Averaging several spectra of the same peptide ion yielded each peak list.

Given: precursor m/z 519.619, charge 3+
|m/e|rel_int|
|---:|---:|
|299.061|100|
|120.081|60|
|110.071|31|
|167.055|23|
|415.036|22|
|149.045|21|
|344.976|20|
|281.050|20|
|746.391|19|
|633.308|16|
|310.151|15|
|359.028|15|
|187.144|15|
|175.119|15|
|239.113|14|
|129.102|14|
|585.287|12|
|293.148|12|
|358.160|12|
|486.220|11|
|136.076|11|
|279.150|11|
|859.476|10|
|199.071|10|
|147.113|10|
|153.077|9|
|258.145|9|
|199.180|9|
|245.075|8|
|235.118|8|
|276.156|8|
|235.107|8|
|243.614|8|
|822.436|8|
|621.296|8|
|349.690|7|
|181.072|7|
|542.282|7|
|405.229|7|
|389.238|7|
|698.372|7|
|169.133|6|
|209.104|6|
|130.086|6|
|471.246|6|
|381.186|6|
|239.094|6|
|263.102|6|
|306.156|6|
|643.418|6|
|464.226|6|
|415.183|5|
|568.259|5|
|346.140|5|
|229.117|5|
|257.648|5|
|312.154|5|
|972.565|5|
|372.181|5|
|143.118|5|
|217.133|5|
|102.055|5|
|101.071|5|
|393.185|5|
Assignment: (+43.01)-HPHAVLLLDEIEK
Certainty: high, 99%
Modified residues: carbamylation on the N-terminus
Chemical formula: C70H113N19O21
Matched intensity: 33%
Protein: ATP-dependent Clp protease ATP-binding subunit ClpA (clpA, P0ABH9)
Species: Escherichia coli
Stretches of unproven order: P2-H3, D9-E10
What each peak is: 147.113: y1, 276.156: y2, 389.238: y3, 633.308: y5, 746.391: y6, 859.476: y7, 972.565: y8, 181.072: b1, 415.183: b3, 486.220: b4, 243.614: b4²⁺, 585.287: b5, 293.148: b5²⁺, 698.372: b6, 349.690: b6²⁺, 129.102: y1-H2O, 130.086: y1-NH3, 258.145: y2-H2O, 153.077: a1, 306.156: internal PHA, 358.160: internal LDE, 372.181: internal EIE, 405.229: internal PHAV, 471.246: internal LLDE, 102.055: imm E, 110.071: imm H

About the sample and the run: The biological material was derived from Escherichia coli. Fragmented using HCD.